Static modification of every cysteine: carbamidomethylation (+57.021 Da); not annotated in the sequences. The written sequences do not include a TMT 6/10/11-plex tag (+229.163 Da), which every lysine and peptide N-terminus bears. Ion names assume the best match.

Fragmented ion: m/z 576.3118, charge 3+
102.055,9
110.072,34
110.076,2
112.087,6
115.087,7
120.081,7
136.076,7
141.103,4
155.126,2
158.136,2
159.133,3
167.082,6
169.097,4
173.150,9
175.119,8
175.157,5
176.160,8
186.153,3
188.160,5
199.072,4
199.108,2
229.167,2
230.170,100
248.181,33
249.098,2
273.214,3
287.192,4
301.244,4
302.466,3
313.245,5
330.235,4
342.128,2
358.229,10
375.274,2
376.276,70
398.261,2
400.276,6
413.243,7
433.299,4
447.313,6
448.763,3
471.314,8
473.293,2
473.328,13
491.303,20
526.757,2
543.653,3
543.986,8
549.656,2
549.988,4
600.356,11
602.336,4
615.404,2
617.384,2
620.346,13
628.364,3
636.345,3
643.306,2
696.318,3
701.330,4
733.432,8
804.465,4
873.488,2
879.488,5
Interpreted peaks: y1 +K (376.276), y2 +D (491.303), y3 +E (620.346), y4 +L (733.432), y5 +A (804.465), b1 +Q (358.229), b2 +L (471.314), b3 +E (600.356), y2-H2O (473.293), y3-H2O (602.336), y6-H3PO4 (873.488), b5-H3PO4^2+ (413.243), b6-H3PO4^2+ (448.763), a1 (330.235), precursor-H3PO4^3+ (543.653), E immonium (102.055), R-NH3 immonium (112.087), tag ion (230.170)
Candidate: QLERS[+79.9663]ALEDK
Match confidence: 0.99
Chemical formula: C65[13C]8H126N17[15N]2O26P; Mass error: +3.9 ppm; Bond coverage: 8 of 9; Source protein: Methionine aminopeptidase 2 (METAP2, P50579); Protein positions: 70-79; Taxon: Homo sapiens; Observed mass: 1725.914 Da

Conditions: Species sampled: Homo sapiens. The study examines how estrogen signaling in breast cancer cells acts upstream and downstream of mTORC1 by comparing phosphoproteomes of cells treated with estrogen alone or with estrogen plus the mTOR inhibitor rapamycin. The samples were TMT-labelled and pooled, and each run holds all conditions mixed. Cells digested with trypsin, TMT-labelled, phosphopeptide-enriched and fractionated; LC-MS/MS on a Q Exactive. Conditions of this sample: strain: MCF-7; material: cells; mixed conditions: estrogen; estrogen plus rapamycin. MS instrument: Q Exactive.